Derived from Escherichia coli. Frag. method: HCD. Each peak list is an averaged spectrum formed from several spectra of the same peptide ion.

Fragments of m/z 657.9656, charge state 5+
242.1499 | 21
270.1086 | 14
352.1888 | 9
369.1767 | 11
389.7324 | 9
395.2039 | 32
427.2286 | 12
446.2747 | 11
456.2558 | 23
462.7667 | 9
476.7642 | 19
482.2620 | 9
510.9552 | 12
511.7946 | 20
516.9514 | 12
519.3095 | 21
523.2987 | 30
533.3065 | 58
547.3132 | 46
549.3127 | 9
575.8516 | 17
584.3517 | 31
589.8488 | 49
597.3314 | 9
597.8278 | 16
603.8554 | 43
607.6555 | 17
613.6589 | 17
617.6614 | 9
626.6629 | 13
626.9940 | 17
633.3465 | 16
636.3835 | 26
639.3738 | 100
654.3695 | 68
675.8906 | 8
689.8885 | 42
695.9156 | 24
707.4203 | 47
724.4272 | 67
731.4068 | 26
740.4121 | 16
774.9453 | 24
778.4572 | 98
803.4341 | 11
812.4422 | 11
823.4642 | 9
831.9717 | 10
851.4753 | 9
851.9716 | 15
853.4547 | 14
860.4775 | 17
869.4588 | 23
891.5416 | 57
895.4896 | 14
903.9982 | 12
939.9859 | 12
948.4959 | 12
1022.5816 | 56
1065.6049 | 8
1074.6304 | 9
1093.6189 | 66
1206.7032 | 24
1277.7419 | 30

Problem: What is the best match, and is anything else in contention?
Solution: RGEIKPGDVLIEATSGNTGIALAMIAALKGYR
Confidence: very strong, 99%

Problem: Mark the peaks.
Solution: 639.3738 [y12^2] | 778.4572 [y7] | 654.3695 [b12^2] | 724.4272 [y14^2] | 1093.6189 [y10] | 533.3065 [b10^2] | 891.5416 [y8] | 1022.5816 [y9] | 589.8488 [b11^2] | 707.4203 [y6] | 547.3132 [y10^2] | 603.8554 [y11^2] | 689.8885 [b13^2] | 395.2039 [y3] | 584.3517 [b5] | 523.2987 [y4] | 1277.7419 [y12] | 731.4068 [b14-18^2] | 636.3835 [y5] | 695.9156 [y13^2] | 774.9453 [y15^2] | 1206.7032 [y11] | 456.2558 [b4] | 869.4588 [b17^2] | 242.1499 [internal GIA] | 511.7946 [y9^2] | 476.7642 [b9^2] | 613.6589 [b18^3] | 860.4775 [y17^2] | 740.4121 [b14^2] | 851.9716 [y17-17^2] | 895.4896 [y18-17^2] | 853.4547 [b8] | 270.1086 [internal PGD] | 903.9982 [y18^2] | 427.2286 [b8^2] | 948.4959 [b19^2] | 939.9859 [b19-17^2] | 446.2747 [y8^2] | 803.4341 [b16-18^2] | 812.4422 [b16^2] | 369.1767 [internal PGDV] | 831.9717 [y16^2] | 482.2620 [internal PGDVL] | 851.4753 [y17-18^2] | 823.4642 [y16-17^2] | 389.7324 [y7^2] | 1065.6049 [b10]

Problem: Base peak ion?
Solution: Ion: y12^2. m/z: 639.3738. Corresponds to the last 12 residues (ALAMIAALKGYR), charge 2+.

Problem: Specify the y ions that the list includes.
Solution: y3, y4, y5, y6, y7, y8, y9, y10, y11, y12, y13, y14, y15, y16, y17 and y18.

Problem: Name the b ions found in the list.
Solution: b4, b5, b8, b9, b10, b11, b12, b13, b14, b16, b17, b18 and b19.